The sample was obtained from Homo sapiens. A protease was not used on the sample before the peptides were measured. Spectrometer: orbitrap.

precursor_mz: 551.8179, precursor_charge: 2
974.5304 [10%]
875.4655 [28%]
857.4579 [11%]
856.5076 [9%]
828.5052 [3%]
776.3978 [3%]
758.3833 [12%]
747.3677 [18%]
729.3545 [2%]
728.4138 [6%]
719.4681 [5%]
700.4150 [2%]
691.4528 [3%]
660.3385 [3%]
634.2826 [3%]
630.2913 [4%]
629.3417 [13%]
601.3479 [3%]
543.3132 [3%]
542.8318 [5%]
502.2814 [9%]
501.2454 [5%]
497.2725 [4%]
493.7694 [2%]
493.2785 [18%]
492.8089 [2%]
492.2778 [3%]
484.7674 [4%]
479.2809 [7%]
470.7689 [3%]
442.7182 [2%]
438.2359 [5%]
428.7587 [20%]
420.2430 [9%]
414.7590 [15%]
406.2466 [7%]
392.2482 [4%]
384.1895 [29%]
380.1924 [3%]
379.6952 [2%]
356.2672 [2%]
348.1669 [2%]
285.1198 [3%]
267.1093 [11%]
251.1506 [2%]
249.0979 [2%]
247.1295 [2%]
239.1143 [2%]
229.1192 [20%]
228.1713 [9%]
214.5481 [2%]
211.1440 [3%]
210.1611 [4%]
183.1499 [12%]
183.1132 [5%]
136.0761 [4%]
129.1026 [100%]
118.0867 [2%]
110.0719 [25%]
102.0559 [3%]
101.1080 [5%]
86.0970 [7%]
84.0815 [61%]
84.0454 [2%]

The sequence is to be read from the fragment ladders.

The neutral mass calculated from the precursor m/z 551.8179 and charge 2+ is 1101.621 Da.

The y series goes from the C-terminus, and its starting value is water plus a proton (19.018):
y1 118.0867: +99.0689 = V
y2 247.1295: +129.0428 = E
y3 384.1895: +137.0600 = H
y4 497.2725: +113.0830 = L/I
y5 660.3385: +163.0660 = Y
y6 747.3677: +87.0292 = S
y7 875.4655: +128.0978 = K
y8 974.5304: +99.0649 = V
How far from the last y ion to MH+? 128.10 = K

The b ladder begins at 1.007 (a proton) and is read from the N-terminus:
b2 228.1713: +227.1640 = a gap that could be K + V
b3 356.2672: +128.0959 = K
b ion 856.5076: +500.2404 = an open gap
Last b ion to MH+ minus water: 228.11 = a gap that could be D + L/I, or E + V, or M + P

The peptide KVKSYIHEV is the match, with a theoretical mass of 1101.618 Da. The ladders do not distinguish L from I.

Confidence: very strong, 99%
Assigned peaks:
118.0867	y1
247.1295	y2
384.1895	y3
497.2725	y4
660.3385	y5
747.3677	y6
875.4655	y7
438.2359	y7++
974.5304	y8
228.1713	b2
356.2672	b3
856.5076	b7
428.7587	b7++
493.2785	b8++
229.1192	y2-H2O
729.3545	y6-H2O
857.4579	y7-H2O
210.1611	b2-H2O
211.1440	b2-NH3
420.2430	b7-NH3++
484.7674	b8-NH3++
101.1080	a1
239.1143	internal HE-CO
249.0979	internal HE-H2O
251.1506	internal IH
267.1093	internal HE
380.1924	internal IHE
501.2454	internal SYIH
84.0454	Imm-E-H2O
84.0815	Imm-K-NH3
86.0970	Imm-L/I
102.0559	Imm-E
110.0719	Imm-H
136.0761	Imm-Y